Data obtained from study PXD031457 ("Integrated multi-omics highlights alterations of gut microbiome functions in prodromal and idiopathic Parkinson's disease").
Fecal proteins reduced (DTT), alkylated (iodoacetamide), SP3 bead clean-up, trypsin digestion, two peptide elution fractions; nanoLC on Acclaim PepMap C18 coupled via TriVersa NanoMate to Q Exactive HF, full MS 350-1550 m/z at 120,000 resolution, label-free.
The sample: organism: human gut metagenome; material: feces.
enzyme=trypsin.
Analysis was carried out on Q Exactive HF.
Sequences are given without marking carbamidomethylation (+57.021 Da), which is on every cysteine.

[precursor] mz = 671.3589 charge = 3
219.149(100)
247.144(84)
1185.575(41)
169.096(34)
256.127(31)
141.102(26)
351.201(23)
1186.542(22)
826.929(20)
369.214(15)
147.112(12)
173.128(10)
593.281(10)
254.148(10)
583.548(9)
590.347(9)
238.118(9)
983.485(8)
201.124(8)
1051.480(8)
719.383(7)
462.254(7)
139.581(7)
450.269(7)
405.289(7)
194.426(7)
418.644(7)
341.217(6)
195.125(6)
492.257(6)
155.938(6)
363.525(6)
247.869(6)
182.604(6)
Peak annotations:
147.112	y_1+
462.254	y_4+
590.347	y_5+
719.383	y_6+
983.485	y_8+
492.257	y_8++
1185.575	y_10+
593.281	y_10++
826.929	y_15++
247.144	b_2+
351.201	y_6-H2O++
219.149	a_2+
141.102	int PA-CO
169.096	int PA
173.128	int SL-CO
201.124	int SL
238.118	int PAS-H2O
256.127	int PAS
369.214	int IPAS
Top hit: VFIPASLVSDTYEKDLSK, fairly high
Modifications: none | Formula: C92H146N20O30 | Monoisotopic mass: 2011.0514 Da | Mass error: +1.7 ppm | Share of listed intensity explained: 80% | Cleavages seen: 8 of 17 | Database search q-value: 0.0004 | Measured neutral mass: 2011.055 Da | Order not shown by the fragments: V1-F2, P4-V8, S9-D10, T11-Y12, D15-S17